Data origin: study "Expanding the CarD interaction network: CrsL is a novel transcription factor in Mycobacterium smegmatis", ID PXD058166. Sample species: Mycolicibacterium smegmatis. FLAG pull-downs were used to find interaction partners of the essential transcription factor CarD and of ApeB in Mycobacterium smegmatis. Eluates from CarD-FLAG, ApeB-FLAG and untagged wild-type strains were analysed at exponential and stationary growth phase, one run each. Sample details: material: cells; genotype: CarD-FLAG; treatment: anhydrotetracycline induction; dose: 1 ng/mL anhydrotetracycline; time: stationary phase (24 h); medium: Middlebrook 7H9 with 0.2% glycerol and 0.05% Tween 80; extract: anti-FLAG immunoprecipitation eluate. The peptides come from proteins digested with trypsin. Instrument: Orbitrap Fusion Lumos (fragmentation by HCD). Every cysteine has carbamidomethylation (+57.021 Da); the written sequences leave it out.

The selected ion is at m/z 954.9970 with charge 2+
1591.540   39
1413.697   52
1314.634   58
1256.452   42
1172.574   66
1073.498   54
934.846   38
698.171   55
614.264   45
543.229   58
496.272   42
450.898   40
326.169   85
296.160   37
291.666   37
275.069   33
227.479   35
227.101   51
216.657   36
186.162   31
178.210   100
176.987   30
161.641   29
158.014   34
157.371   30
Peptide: VAPEVVAAVFYNFTPER
Confidence: fairly high
Alternative assignments: none
PTMs: none; Calculated mass: 1907.9781 Da; Matched intensity: 31%; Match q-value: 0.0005; Observed mass: 1907.979 Da; Residues whose order the peaks leave open: V1-V5, F10-R17
Fragment matches:
1073.50 → y8
1172.57 → y9 +V
1314.63 → y11 +AA
1413.70 → y12 +V
496.27 → b5
326.17 → internal-PEV